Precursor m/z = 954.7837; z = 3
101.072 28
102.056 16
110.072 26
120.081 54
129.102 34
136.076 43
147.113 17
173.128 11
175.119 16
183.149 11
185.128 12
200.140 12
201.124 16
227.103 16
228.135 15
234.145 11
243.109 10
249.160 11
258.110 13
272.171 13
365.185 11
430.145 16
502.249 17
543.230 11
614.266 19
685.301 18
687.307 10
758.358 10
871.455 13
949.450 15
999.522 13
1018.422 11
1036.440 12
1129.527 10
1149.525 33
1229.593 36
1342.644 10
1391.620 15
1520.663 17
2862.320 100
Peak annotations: 147.113: y1; 234.145: y2; 365.185: y3; 502.249: y4; 758.358: y6; 871.455: y7; 1229.593: y10; 687.307: b6; 1036.440: b9; 1149.525: b10; 1391.620: b12; 1520.663: b13; 129.102: y1-H2O; 243.109: y4-NH3 2+; 1129.527: y19-NH3 2+; 1018.422: b9-H2O; 2862.320: parent; 200.140: internal LN-CO; 228.135: internal LN; 258.110: internal QE; 101.072: Imm-Q; 102.056: Imm-E; 110.072: Imm-H; 120.081: Imm-F
Sequence: DTFSHVDSFLNQELTEQLQQHMSK, probability 99%
Share of listed intensity explained: 68%
Backbone bonds with an ion: 12 of 23
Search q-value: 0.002
Species: Gallus gallus
Measured neutral mass: 2861.329 Da

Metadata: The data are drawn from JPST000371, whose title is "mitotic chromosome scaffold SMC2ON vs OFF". Sample organism: Gallus gallus. Recorded for this sample: material: mitotic chromosome scaffold; silac mix: SMC2 on versus SMC2 off. The proteins had been digested by trypsin. The instrument used was LTQ Orbitrap Velos.